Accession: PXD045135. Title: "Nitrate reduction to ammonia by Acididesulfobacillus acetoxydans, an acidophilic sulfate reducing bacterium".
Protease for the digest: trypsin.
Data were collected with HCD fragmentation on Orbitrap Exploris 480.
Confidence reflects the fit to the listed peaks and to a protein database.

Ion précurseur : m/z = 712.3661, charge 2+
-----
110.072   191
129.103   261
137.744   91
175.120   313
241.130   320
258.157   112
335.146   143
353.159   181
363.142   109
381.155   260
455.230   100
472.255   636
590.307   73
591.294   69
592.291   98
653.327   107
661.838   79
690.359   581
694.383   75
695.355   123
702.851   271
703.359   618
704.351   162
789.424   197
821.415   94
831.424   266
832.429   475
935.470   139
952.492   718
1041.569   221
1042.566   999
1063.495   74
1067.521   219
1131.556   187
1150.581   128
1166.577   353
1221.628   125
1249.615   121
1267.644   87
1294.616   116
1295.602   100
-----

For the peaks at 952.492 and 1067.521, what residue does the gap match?
The gap amounts to 115.029; the matching residue is aspartate (D) at residue mass 115.027.

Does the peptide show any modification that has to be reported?
Nope.

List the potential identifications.
TRVDYSVNQSVR
Certainty: fairly high
Not ruled out: none in contention

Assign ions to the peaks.
175.12 (y1); 241.13 (b2-NH3); 258.16 (b2); 353.16 (b6-NH3++); 455.23 (b4-NH3); 472.26 (b4); 653.33 (y11-NH3++); 661.84 (y11++); 703.36 (parent-H2O++); 789.42 (y7); 821.42 (b7); 935.47 (b8); 952.49 (y8); 1067.52 (y9); 1166.58 (y10); 1221.63 (a11); 1249.62 (b11)
Likely also present: EGGHPIPLTSEER/2 at m/z 711.36, with 381.16 (b4); 591.29 (b6); 831.42 (y7); 1041.57 (y9)